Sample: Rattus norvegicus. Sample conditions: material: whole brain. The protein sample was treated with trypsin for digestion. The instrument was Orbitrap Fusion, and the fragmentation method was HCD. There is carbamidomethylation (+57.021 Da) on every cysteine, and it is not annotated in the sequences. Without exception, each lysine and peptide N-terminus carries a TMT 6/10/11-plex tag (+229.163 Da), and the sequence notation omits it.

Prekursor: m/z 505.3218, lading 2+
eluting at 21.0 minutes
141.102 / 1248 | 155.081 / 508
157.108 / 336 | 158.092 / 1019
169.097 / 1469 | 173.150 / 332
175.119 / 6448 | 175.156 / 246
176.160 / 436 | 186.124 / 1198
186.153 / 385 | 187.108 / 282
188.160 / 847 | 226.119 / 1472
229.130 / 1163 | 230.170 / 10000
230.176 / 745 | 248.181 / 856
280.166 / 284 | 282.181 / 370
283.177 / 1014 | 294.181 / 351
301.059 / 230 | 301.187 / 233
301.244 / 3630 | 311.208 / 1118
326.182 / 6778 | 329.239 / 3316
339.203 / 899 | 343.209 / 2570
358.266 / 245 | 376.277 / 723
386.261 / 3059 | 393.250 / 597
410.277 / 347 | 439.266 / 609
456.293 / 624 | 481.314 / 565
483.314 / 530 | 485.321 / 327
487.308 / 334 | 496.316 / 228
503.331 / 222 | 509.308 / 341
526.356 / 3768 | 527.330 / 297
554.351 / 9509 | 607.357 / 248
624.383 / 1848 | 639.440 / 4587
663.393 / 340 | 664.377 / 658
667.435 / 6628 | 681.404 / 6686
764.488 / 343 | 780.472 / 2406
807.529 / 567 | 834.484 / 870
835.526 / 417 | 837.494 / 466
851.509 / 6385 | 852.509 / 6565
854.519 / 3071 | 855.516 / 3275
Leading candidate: VGPALPAR
Confidence in the match: 99%
Formula: C43[13C]4H81N12[15N]O11; Theoretical neutral mass: 1008.6283 Da; Precursor mass error: +0.7 ppm; Share of listed intensity explained: 70%; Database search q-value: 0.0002; Species: Rattus norvegicus; Observed mass: 1008.629 Da; Stretches of unproven order: none
Peak labels:
175.12	y(1)+ +R
343.21	y(3)+ +PA
456.29	y(4)+ +L
527.33	y(5)+ +A
624.38	y(6)+ +P
681.40	y(7)+ +G
329.24	b(1)+ +V
386.26	b(2)+ +G
483.31	b(3)+ +P
554.35	b(4)+ +A
667.44	b(5)+ +L
764.49	b(6)+ +P
835.53	b(7)+ +A
157.11	y(1)-H2O+
158.09	y(1)-NH3+
229.13	y(2)-NH3+
326.18	y(3)-NH3+
439.27	y(4)-NH3+
607.36	y(6)-NH3+
664.38	y(7)-NH3+
301.24	a(1)+
358.27	a(2)+
526.36	a(4)+
639.44	a(5)+
807.53	a(7)+
496.32	parent-H2O++
141.10	internal PA-CO
155.08	internal GP
169.10	internal PA
226.12	internal GPA
282.18	internal PAL
339.20	internal GPAL
230.17	intact tag